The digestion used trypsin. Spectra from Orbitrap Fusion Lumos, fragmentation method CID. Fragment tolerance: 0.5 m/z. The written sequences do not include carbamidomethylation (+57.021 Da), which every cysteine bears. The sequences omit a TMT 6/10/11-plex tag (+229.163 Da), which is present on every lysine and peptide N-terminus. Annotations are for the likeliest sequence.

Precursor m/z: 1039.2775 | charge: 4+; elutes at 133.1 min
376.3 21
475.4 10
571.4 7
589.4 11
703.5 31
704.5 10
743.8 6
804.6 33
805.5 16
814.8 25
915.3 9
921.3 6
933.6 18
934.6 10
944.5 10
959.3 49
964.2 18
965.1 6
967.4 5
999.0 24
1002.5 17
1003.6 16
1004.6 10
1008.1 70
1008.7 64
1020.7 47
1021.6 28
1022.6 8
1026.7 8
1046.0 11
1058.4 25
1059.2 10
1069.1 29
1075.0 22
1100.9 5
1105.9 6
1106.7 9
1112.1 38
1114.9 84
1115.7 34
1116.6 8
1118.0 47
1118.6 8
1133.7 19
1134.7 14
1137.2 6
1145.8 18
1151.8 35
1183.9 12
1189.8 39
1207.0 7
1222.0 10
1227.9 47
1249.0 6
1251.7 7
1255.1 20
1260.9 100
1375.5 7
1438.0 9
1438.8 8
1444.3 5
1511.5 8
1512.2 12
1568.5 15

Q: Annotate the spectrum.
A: 376.3 y1, 475.4 y2, 571.4 b3, 589.4 y3, 703.5 y4, 704.5 y4 M+1, 804.6 y5, 805.5 y5 M+1, 933.6 y6, 934.6 y6 M+1, 964.2 y15++, 1008.1 b24+++, 1008.7 b15++, 1020.7 y7, 1021.6 y7 M+1, 1046.0 b25+++, 1058.4 b16++, 1105.9 b17-H2O++, 1114.9 b17++ or y27+++, 1118.0 b27+++, 1133.7 y8, 1207.0 b19++, 1251.7 b9-NH3, 1375.5 y22++, 1438.0 b23++, 1511.5 b24++

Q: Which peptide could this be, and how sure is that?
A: {"PEDLEQNNVHPIRDEVLPSSTCNFLSETNNVK": "99%"}

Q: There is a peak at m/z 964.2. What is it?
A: m/z 964.2 represents y15++, namely the last 15 residues (PSSTCNFLSETNNVK), charge 2+.

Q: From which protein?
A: PH-interacting protein (PHIP, Q8WWQ0), residues 1671 to 1702.

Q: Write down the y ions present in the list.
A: y1, y2, y3, y4, y5, y6, y7, y8, y15 and y22.

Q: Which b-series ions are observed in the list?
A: b3, b15, b16, b19, b23, b24, b25 and b27.